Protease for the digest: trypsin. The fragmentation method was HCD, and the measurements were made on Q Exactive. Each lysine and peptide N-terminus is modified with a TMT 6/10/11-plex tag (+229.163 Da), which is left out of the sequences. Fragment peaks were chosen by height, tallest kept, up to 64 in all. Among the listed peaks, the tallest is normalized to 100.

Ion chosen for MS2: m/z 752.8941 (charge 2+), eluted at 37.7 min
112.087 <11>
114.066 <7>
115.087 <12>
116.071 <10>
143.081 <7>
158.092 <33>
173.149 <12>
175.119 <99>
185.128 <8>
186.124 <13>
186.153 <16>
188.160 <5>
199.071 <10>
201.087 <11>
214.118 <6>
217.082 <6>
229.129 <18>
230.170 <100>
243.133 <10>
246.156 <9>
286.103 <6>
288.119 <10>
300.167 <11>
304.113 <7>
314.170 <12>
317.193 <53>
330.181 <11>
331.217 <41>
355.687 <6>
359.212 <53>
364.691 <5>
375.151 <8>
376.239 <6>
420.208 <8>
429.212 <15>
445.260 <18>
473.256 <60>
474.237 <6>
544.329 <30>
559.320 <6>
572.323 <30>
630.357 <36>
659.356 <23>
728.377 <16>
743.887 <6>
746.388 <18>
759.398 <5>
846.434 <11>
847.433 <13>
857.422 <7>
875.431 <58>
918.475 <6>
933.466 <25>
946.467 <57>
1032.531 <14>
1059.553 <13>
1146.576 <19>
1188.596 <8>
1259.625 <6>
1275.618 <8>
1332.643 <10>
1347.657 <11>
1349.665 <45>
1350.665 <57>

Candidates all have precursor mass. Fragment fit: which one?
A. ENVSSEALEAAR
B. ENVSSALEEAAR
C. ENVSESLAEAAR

A
Matches (b and y ions) = 20 for A, 16 for B and 16 for C.

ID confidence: 99%
Peaks accounted for:
112.087  immonium R-NH3
115.087  AA-CO internal
143.081  AA internal
158.092  y1-NH3
175.119  y1
185.128  AL internal
186.124  NV-CO internal
199.071  SE-H2O internal
201.087  EA internal
214.118  NV internal
217.082  SE internal
229.129  y2-NH3
230.170  whole tag
243.133  LE internal
246.156  y2
286.103  SSE-H2O internal
288.119  SEA internal
300.167  y3-NH3
304.113  SSE internal
314.170  EAL internal
317.193  y3
331.217  a1
359.212  b1
375.151  SSEA internal
429.212  y4-NH3
445.260  a2
473.256  b2
544.329  a3
559.320  y5
572.323  b3
630.357  y6
659.356  b4
728.377  b5-H2O
743.887  p-H2O²⁺
746.388  b5
759.398  y7
846.434  y8
847.433  a6
857.422  b6-H2O
875.431  b6
918.475  a7
933.466  y9
946.467  b7
1032.531  y10
1059.553  b8
1146.576  y11
1188.596  b9
1259.625  b10